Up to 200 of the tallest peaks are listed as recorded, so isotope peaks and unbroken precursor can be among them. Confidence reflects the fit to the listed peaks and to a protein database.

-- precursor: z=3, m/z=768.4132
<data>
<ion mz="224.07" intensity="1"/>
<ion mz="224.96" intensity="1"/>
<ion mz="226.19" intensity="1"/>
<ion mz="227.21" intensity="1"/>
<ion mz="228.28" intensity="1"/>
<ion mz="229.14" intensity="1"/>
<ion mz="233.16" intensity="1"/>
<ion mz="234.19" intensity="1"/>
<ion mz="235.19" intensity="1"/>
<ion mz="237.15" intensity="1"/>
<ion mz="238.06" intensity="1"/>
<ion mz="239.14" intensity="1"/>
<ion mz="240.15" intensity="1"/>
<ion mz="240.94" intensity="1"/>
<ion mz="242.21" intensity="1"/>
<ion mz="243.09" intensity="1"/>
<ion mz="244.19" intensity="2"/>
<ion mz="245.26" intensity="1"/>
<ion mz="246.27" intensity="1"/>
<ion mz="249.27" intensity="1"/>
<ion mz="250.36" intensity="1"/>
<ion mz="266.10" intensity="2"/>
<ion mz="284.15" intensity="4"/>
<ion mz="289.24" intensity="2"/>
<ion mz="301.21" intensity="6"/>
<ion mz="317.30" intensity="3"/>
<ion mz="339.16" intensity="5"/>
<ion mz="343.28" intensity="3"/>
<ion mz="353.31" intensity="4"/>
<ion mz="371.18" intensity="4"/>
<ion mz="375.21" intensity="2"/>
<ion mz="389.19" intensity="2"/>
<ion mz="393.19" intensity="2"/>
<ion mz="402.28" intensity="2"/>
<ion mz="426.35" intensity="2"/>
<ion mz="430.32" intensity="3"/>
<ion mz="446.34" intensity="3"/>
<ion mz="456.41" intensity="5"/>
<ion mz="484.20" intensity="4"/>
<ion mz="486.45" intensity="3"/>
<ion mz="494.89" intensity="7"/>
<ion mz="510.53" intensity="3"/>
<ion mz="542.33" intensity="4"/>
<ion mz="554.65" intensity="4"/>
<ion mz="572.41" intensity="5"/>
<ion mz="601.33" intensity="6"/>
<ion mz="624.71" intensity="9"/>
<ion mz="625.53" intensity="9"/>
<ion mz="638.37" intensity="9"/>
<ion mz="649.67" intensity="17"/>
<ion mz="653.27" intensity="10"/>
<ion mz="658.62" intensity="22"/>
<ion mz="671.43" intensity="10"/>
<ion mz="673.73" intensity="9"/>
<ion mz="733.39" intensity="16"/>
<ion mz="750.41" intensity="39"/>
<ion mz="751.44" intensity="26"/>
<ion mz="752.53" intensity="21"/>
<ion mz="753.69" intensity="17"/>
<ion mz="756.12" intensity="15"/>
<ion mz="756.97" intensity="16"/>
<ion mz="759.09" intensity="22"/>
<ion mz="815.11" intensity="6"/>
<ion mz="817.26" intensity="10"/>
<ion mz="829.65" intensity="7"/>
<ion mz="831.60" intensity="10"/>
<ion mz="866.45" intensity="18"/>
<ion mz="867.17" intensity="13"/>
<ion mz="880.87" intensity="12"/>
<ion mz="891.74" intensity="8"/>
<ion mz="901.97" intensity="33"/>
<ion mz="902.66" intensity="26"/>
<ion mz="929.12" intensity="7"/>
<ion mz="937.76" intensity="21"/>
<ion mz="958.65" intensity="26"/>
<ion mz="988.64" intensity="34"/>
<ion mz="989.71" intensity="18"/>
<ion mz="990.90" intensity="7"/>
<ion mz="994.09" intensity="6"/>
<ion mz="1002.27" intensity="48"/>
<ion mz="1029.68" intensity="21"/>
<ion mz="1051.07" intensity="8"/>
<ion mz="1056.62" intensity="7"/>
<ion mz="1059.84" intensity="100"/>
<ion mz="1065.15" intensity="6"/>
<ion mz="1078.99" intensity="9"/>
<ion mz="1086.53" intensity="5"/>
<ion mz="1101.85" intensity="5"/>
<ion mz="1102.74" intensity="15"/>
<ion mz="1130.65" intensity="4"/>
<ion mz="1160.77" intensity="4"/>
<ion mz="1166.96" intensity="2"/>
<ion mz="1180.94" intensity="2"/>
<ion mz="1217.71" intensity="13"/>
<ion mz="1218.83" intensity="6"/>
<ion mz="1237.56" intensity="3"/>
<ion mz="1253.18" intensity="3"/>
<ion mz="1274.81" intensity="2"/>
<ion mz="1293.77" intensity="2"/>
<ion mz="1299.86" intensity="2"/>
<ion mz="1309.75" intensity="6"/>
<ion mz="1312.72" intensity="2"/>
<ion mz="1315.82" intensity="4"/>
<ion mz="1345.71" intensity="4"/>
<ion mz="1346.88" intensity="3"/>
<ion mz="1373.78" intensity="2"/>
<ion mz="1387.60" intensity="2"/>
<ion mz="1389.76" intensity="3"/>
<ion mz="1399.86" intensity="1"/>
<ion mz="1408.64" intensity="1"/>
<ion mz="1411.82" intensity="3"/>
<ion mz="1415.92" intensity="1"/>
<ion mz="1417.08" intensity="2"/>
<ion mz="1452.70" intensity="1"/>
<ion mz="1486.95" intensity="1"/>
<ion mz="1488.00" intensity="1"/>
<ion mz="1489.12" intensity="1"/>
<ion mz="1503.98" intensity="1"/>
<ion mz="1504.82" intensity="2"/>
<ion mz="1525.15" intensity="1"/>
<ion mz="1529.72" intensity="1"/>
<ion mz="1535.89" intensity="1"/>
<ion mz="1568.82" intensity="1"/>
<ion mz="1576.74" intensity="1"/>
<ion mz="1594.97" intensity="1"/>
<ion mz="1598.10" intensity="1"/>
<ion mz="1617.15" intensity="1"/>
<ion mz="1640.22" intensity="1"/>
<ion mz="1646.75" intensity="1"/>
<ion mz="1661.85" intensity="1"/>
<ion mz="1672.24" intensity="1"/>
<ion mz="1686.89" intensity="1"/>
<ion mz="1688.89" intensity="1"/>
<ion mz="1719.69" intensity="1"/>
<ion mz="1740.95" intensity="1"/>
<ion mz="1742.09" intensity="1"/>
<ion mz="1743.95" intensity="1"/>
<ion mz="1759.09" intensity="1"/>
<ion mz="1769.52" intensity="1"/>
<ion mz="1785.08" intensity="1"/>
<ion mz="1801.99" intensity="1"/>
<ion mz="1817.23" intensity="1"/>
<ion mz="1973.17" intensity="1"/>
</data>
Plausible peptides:
1) (cam)-KDSIAVESAKDNPYANLIAVK	likely, 80%
2) K(cam)DSIAVESAKDNPYANLIAVK	unlikely, 5%
Positional isomers that this scan does not fully resolve.
Protein: Lipoprotein (NWMN_0782, A0A0H3K6X5)
Ion assignments, taking the likeliest candidate: y3 317.30; y4 430.32; y8 891.74; y8++ 446.34; y9 988.64; y9++ 494.89; y10 1102.74; y11 1217.71; y12 1345.71; y12++ 673.73; y15++ 817.26; y16++ 866.45; y17++ 901.97; y19++ 1002.27; y20++ 1059.84; b2 301.21; b5 572.41; b6 671.43; b10 1086.53; b11++ 601.33; b12 1315.82; b12++ 658.62; b16++ 880.87; b17++ 937.76; b18++ 994.09; b19++ 1029.68; b20++ 1078.99; b2-NH3 284.15; b3-NH3 371.18; b12-H2O++ 649.67; b15-H2O++ 815.11; b9 or y18++ 958.65; y9 13C 989.71; y11 13C 1218.83; y12 13C 1346.88

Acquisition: Organism of origin: Staphylococcus aureus subsp. aureus str. Newman. The sample: strain: Newman; material: cells; medium: chemically defined medium without methionine; treatment: methionine addition after methionine deprivation; dose: 10 mM methionine. The peptides result from digestion with trypsin. The fragment scans are low resolution (about ±0.5 m/z).